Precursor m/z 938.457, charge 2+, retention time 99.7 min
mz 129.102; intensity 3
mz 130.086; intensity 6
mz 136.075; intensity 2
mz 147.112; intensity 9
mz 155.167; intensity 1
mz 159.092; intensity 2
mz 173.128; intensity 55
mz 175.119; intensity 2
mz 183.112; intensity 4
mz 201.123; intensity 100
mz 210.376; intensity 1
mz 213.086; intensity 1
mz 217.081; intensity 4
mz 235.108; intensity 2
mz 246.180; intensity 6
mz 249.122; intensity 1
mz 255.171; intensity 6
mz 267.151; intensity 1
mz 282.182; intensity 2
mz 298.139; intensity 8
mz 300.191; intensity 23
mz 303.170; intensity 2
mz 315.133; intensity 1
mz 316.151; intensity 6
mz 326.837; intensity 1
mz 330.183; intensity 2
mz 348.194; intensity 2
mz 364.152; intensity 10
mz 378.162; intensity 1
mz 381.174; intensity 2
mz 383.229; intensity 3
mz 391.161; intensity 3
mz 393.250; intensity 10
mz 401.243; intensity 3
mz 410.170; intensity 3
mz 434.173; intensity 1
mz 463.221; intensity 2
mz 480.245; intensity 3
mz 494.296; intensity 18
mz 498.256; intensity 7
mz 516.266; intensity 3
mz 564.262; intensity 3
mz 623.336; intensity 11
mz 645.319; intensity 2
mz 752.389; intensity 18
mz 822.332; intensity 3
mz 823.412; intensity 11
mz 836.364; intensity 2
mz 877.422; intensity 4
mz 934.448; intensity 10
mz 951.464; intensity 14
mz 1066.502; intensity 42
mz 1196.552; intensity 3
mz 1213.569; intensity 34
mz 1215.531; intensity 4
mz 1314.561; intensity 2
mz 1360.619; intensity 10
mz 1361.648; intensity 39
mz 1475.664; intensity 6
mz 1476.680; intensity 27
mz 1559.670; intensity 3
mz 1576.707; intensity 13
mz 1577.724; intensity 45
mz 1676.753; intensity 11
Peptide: SLVTN(deam)FFDQAEETFVK
Confidence: 99%
Next best: nothing close
Mods: deamidation on N5; Formula: C86H126N18O29; Calculated monoisotopic mass: 1874.8938 Da; Intensity explained: 73%; Cleavages seen: 14 of 15; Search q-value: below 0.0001; Protein's organism: Sordaria macrospora
Fragment matches:
mz,ion
129.102,y1-H2O
130.086,y1-NH3
147.112,y1
173.128,a2
183.112,b2-H2O
201.123,b2
217.081,TN(deam) internal
246.180,y2
249.122,TF internal
282.182,b3-H2O
298.139,VTN(deam)-H2O internal
300.191,b3
316.151,VTN(deam) internal
364.152,TN(deam)F internal
378.162,ETF internal
383.229,b4-H2O
391.161,FDQ internal
393.250,y3
401.243,b4
410.170,N(deam)FF internal
463.221,VTN(deam)F internal
494.296,y4
498.256,b5-H2O
516.266,b5
623.336,y5
645.319,b6-H2O
752.389,y6
823.412,y7
934.448,y8-NH3
951.464,y8
1066.502,y9
1196.552,y10-NH3
1213.569,y10
1360.619,y11
1475.664,y12
1559.670,y13-NH3
1576.707,y13

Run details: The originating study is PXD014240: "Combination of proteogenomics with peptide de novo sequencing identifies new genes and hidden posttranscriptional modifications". The material is from Sordaria macrospora. Sample conditions: strain: R19027 (wild type); genotype: wild type; genome: PRJNA391581; material: mycelium; time: 7 days; medium: BMM liquid medium; method: trypsin digestion, pH 8. enzyme=trypsin.